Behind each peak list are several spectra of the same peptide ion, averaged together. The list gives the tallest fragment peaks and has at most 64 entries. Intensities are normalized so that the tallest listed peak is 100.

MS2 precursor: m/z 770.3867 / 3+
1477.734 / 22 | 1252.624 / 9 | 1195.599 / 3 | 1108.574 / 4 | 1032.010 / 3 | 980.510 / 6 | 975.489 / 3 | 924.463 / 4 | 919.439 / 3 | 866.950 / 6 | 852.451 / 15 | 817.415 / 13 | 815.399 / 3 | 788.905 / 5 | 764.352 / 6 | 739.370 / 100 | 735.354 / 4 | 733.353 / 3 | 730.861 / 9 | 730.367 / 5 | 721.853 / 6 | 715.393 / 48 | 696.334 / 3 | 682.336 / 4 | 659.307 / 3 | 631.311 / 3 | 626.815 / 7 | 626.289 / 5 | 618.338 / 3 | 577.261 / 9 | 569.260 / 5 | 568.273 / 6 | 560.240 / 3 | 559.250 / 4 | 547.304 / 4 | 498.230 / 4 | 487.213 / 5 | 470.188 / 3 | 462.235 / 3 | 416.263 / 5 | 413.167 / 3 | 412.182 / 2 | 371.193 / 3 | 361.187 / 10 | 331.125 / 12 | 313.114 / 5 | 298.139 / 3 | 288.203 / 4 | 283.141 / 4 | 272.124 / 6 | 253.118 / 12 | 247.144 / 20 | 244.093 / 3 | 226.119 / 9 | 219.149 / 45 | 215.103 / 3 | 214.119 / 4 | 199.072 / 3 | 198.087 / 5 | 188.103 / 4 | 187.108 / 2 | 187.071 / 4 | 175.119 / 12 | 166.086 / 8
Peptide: FVNTDVGVPQGSQQHPAMQIR
Confidence: 99%
Mods: none; Intensity explained: 83%; Order not fixed by the main ion series: F1-V2, P9-Q10
Fragment matches:
739.37 y13++
715.39 y6
219.15 a2
1477.73 y13
247.14 b2
852.45 y7
817.42 y15++
175.12 y1
331.13 int(NTD)
361.19 b3
1252.62 y11
730.86 y13-NH3++
226.12 int(PQ)
577.26 b5
626.82 y11++
980.51 y8
272.12 int(DVG)
866.95 y16++
626.29 int(PQGSQQ)
313.11 int(NTD-H2O)
788.91 y14++
416.26 y3
730.37 y13-H2O++
682.34 y12-NH3++
559.25 b5-H2O
498.23 int(PQGSQ)
1108.57 y9
288.20 y2
924.46 y17++
283.14 int(PQG)
214.12 int(VN)
547.30 y4
560.24 b5-NH3
815.40 b8-NH3
733.35 b7
1195.60 y10
462.24 b4
215.10 int(DV)
1032.01 y19++
618.34 y5
659.31 b6-NH3
371.19 int(DVGV)
187.11 int(DV-CO)

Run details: Sampled organism(s): Escherichia coli. Fragmentation type: HCD.